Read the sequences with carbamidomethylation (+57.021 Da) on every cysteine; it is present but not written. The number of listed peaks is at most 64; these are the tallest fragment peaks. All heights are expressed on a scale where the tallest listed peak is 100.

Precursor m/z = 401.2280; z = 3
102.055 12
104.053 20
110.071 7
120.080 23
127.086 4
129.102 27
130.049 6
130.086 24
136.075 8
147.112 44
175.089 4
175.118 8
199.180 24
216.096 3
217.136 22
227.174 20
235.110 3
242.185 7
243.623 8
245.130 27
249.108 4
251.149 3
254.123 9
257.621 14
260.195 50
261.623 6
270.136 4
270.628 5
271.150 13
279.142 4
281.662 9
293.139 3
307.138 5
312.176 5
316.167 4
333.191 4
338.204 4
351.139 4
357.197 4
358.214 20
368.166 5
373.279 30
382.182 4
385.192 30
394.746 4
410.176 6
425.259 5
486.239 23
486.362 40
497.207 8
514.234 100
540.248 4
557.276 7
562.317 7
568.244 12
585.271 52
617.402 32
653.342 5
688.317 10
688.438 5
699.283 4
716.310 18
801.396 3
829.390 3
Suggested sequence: NRNEAMLLLK
Conf.: 0.99
Precursor mass error: -2.2 ppm
Matched intensity: 82%
Bond coverage: 8 of 9
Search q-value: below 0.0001
Measured neutral mass: 1200.662 Da
Marked peaks:
102.055 12 immonium E
104.053 20 immonium M
110.071 7 ?
120.080 23 ?
127.086 4 ?
129.102 27 y1-H2O
130.049 6 ?
130.086 24 y1-NH3
136.075 8 ?
147.112 44 y1
175.089 4 ?
175.118 8 ?
199.180 24 internal LL-CO
216.096 3 ?
217.136 22 internal ML-CO
227.174 20 internal LL
235.110 3 ?
242.185 7 y2-H2O
243.623 8 ?
245.130 27 internal ML
249.108 4 b4-NH3++
251.149 3 ?
254.123 9 b2-NH3
257.621 14 b4++
260.195 50 y2
261.623 6 ?
270.136 4 ?
270.628 5 ?
271.150 13 b2
279.142 4 ?
281.662 9 ?
293.139 3 b5++
307.138 5 ?
312.176 5 ?
316.167 4 internal AML
333.191 4 ?
338.204 4 ?
351.139 4 ?
357.197 4 a3
358.214 20 internal MLL
368.166 5 b3-NH3
373.279 30 y3
382.182 4 ?
385.192 30 b3
394.746 4 ?
410.176 6 ?
425.259 5 ?
486.239 23 a4
486.362 40 y4
497.207 8 b4-NH3
514.234 100 b4
540.248 4 ?
557.276 7 a5
562.317 7 ?
568.244 12 b5-NH3
585.271 52 b5
617.402 32 y5
653.342 5 ?
688.317 10 a6
688.438 5 y6
699.283 4 b6-NH3
716.310 18 b6
801.396 3 a7
829.390 3 b7

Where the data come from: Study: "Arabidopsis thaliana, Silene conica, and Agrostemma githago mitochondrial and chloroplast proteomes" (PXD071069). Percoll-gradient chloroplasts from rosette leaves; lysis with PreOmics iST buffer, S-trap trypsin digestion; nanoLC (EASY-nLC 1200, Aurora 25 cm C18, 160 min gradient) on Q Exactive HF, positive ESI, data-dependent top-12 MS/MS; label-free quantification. Sample conditions: organism: Arabidopsis thaliana; strain: Col-0; material: purified chloroplasts from rosette leaves; time: about 9 weeks after sowing; medium: potting mix, short day (10 h light); extract: PreOmics iST lysis, S-trap tryptic digest. The proteins had been digested by trypsin. MS instrument: Q Exactive HF | fragmentation: HCD.